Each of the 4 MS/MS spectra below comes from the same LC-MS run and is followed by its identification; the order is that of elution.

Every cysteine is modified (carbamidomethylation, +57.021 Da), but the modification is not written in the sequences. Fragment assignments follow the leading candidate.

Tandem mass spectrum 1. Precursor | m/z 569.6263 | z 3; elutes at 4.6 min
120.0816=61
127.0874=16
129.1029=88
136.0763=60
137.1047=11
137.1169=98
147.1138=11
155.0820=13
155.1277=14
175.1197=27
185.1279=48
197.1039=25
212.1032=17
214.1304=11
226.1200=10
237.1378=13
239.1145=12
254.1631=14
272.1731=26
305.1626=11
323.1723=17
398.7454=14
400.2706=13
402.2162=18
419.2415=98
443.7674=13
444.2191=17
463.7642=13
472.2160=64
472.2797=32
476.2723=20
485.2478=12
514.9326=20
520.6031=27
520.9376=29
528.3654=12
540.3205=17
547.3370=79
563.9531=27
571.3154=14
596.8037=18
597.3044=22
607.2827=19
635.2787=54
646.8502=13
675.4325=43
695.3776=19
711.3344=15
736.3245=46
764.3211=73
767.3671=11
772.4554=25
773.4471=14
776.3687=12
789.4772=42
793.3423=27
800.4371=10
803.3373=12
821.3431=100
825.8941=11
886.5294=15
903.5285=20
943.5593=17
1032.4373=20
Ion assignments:
419.2415 y3 +PRF
547.3370 y4 +K
675.4325 y5 +K
789.4772 y6 +N
886.5294 y7 +P
443.7674 y7++
943.5593 y8 +G
472.2797 y8++
214.1304 b2 +GR
472.2160 b4 +EE
635.2787 b5 +Y
764.3211 b6 +E
821.3431 b7 +G
1032.4373 b9 +PN
305.1626 y2-NH3
402.2162 y3-NH3
772.4554 y6-NH3
463.7642 y8-NH3++
197.1039 b2-NH3
803.3373 b7-H2O
444.2191 a4
607.2827 a5
736.3245 a6
563.9531 precursor-NH3+++
127.0874 internal-GP-CO
155.0820 internal-GP
212.1032 internal-PN
254.1631 internal-PR
120.0816 immonium F
136.0763 immonium Y
ID: GREEYEGPNKKPRF - 99%
Modified residues: none; Formula: C75H115N23O23

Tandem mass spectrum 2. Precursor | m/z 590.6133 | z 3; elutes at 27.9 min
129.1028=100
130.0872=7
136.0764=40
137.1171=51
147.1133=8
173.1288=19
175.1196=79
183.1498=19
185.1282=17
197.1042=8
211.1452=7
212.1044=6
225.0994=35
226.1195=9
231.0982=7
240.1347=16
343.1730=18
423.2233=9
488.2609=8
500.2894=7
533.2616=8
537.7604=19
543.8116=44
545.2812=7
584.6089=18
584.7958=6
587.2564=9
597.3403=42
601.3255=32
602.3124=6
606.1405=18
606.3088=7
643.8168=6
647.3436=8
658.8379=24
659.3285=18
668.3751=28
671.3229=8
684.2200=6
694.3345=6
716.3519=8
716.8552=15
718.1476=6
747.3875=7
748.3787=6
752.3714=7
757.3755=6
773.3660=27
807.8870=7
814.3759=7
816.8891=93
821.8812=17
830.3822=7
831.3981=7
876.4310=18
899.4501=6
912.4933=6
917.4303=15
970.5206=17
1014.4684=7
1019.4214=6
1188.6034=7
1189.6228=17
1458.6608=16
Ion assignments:
175.1196 y1 +R
500.2894 y4 +PID
597.3403 y5 +P
668.3751 y6 +A
543.8116 y9++ +VYR
601.3255 y10++ +D
658.8379 y11++ +D
716.3519 y12++ +D
773.3660 y13++ +N
816.8891 y14++ +S
225.0994 b2 +HS
684.2200 b6
587.2564 b10++
970.5206 y8-NH3
807.8870 y14-H2O++
197.1042 a2
584.6089 precursor-H2O+++
183.1498 internal-PI-CO
211.1452 internal-PI
423.2233 internal-PPID
136.0764 immonium Y
ID: HSNDDDVYRAPPIDR - 99%
Modified residues: none; Formula: C74H112N24O27

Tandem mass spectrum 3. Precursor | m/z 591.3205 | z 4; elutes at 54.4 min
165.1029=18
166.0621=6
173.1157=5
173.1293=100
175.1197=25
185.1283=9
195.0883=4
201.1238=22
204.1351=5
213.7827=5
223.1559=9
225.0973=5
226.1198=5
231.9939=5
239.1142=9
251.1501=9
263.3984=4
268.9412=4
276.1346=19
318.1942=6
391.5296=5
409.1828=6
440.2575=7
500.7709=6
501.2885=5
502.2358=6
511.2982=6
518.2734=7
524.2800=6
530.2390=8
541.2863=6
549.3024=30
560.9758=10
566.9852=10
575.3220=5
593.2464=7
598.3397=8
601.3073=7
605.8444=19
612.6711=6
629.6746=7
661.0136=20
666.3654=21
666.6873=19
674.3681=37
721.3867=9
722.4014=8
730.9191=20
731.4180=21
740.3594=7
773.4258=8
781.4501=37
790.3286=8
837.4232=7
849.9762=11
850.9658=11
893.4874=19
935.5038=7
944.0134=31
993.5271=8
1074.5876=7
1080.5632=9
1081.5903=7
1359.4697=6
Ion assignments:
175.1197 y1 +R
549.3024 y9++
605.8444 y10++ +L
674.3681 y11++ +H
730.9191 y12++ +L
781.4501 y13++ +T
849.9762 y14++ +H
566.9852 y14+++
893.4874 y15++ +S
944.0134 y16++ +T
629.6746 y16+++
1081.5903 y18++ +FQ
721.3867 y18+++
201.1238 b2 +SL
993.5271 y8-NH3
1080.5632 y9-NH3
722.4014 y12-NH3++
935.5038 y16-NH3++
173.1293 a2
223.1559 internal-LH-CO
225.0973 internal-SH
239.1142 internal-HT
251.1501 internal-LH
276.1346 internal-FQ
731.4180 y12++ isotope
ID: SLFQTSHTLHLSHLNRFPAR - 99%
Modified residues: none; Formula: C106H164N34O28

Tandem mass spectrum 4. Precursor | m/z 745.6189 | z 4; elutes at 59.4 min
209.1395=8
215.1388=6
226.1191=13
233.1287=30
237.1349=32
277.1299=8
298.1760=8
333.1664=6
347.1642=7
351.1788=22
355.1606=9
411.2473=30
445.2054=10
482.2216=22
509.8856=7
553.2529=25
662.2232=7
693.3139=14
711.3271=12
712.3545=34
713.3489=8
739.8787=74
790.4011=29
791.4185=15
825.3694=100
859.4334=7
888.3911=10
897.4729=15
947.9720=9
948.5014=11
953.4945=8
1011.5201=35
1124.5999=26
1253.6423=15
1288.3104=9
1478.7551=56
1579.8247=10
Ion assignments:
411.2473 y3 +HVR
712.3545 y5 +WD
897.4729 y7 +GK
1011.5201 y8 +N
1124.5999 y9 +I
1253.6423 y10 +E
1478.7551 y12 +PQ
739.8787 y12++
790.4011 y13++ +T
237.1349 b2 +HV
351.1788 b3 +N
482.2216 b4 +M
553.2529 b5 +A
277.1299 b5++
711.3271 b7 +GT
825.3694 b8 +N
333.1664 b3-H2O
693.3139 b7-H2O
347.1642 b7-H2O++
209.1395 a2
215.1388 internal-TI
226.1191 internal-PQ
355.1606 internal-PQE
ID: HVNMAGTNPYTTITPQEINGKWDHVR - 99%
Modified residues: none; Formula: C130H199N39O40S

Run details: Species of origin: Homo sapiens. Sample details: material: cultured colon cancer cells; method: Q Exactive LC-MS/MS. Tandem mass spectra were obtained by HCD.